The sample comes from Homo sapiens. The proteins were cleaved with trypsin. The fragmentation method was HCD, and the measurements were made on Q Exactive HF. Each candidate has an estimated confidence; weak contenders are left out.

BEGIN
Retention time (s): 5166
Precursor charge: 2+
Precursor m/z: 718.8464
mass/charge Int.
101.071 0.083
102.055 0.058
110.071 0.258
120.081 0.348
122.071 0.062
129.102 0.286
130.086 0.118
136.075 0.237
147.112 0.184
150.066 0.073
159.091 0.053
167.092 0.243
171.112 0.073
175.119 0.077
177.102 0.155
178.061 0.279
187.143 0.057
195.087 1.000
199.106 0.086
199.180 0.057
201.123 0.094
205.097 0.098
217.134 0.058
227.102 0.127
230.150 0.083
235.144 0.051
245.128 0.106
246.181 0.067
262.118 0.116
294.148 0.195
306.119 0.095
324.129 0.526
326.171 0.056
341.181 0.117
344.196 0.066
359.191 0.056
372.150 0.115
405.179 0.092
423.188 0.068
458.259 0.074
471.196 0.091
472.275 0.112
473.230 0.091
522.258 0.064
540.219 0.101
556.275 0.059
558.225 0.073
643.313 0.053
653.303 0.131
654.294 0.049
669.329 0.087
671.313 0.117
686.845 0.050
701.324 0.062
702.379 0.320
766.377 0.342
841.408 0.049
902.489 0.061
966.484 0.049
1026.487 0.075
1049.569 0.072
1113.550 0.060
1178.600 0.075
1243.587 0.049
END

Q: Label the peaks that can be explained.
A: y1 +K = 147.112, y2 +M[+15.9949] = 294.148, y3 +E = 423.188, y4 +V = 522.258, y5 +F = 669.329, y6 +P = 766.377, y8 +SI = 966.484, y9 +F = 1113.550, b2 +GH = 195.087, b3 +E = 324.129, b4 +F = 471.196, b5 +S = 558.225, b6 +I = 671.313, y1-H2O = 129.102, y1-NH3 = 130.086, y2-CH4SO = 230.150, y3-CH4SO = 359.191, y3-H2O = 405.179, y4-CH4SO = 458.259, y6-CH4SO = 702.379, y8-CH4SO = 902.489, y9-CH4SO = 1049.569, y10-CH4SO = 1178.600, b3-H2O = 306.119, b5-H2O = 540.219, b6-H2O = 653.303, a2 = 167.092, precursor-CH4SO++ = 686.845, SI internal = 201.123, PF-CO internal = 217.134, PF internal = 245.128, PFV internal = 344.196, imm E = 102.055, imm H = 110.071, imm F = 120.081

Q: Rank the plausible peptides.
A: GHEFSIPFVEM[+15.9949]K
Confidence: 99%

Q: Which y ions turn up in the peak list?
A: y1, y2, y3, y4, y5, y6, y8 and y9.

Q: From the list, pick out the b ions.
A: b2, b3, b4, b5 and b6.